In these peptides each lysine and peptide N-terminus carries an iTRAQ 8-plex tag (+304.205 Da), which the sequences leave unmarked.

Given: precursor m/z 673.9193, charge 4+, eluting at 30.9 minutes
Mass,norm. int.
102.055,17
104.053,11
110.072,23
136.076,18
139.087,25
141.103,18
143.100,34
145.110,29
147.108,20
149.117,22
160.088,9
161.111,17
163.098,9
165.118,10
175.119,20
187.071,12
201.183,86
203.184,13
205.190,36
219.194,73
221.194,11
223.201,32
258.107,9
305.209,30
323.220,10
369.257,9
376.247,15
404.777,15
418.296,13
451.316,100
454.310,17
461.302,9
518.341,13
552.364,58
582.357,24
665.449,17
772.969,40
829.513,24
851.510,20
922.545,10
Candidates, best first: {"ALKNPLGNAGLLAGELTK": 0.99}
Mods: only the fixed ones
Molecular formula: C100[13C]21H210N31[15N]3O33
Mass error: +2.4 ppm
Intensity explained: 36%
Bond coverage: 9 of 17
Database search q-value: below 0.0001
From protein: Very long-chain specific acyl-CoA dehydrogenase, mitochondrial (A0A3Q1EQF4)
Residues: 493-510
Observed mass: 2691.648 Da
Order taken from the database: L2-N4, P5-G10, G14-E15
Fragment ions:
451.316 → y1+
552.364 → y2+
665.449 → y3+
851.510 → y5+
922.545 → y6+
376.247 → b1+
518.341 → b4++
772.969 → b10++
829.513 → b11++
258.107 → int. AGE
102.055 → imm E
305.209 → intact tag

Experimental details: Species of origin: Acanthochromis polyacanthus. Sample details: material: whole brain; time: juvenile, 5 weeks old; extract: protein, tryptic peptides, SCX fractionated; mixed channels: control and elevated CO2 (short-term, long-term, inter-generational) for sensitive and tolerant parental phenotypes. Protease: trypsin. What were the spectra measured on? Q Exactive HF.